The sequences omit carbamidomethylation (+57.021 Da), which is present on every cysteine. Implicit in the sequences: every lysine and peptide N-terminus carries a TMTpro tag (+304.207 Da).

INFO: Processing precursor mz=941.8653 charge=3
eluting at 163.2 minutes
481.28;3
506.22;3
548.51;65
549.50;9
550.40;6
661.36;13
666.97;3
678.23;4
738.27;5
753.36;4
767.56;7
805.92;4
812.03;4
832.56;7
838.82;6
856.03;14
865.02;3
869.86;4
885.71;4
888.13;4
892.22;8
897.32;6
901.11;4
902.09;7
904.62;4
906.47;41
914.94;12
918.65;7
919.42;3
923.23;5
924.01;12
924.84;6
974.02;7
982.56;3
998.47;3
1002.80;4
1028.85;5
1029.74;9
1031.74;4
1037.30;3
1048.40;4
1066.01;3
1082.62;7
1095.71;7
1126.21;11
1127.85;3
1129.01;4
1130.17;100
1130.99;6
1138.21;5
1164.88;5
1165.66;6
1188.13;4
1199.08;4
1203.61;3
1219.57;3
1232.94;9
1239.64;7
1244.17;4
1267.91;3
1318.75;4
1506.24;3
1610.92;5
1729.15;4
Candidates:
1. NFSGPVPDLPEGITVAYTIPK | good, 90%
Modifications: only the fixed ones | Monoisotopic mass: 2822.5715 Da | Mass error: +0.9 ppm | Explained intensity: 31% | Bonds covered: 6 of 20 | Species: Homo sapiens | Precursor neutral mass: 2822.574 Da | Order not fixed by the main ion series: N1-V6, P7-T14, A16-Y17, P20-K21
Ions assigned:
mz,ion
548.51,y2
906.47,b6
856.03,b14-H2O²⁺
661.36,y3
914.94,b15²⁺
549.50,y2 iso1
1095.71,y7
1031.74,b17²⁺
865.02,b14²⁺

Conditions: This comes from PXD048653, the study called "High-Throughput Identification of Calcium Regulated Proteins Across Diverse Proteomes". Material from Homo sapiens was analysed. Sample details: strain: HEK293T; material: cell lysate, soluble fraction after heating; treatment: thermal gradient 42-62 °C (PISA). The protease here was trypsin. MS/MS on Orbitrap Eclipse, fragmentation by CID. Low-resolution MS/MS; allow 0.5 m/z on fragment masses.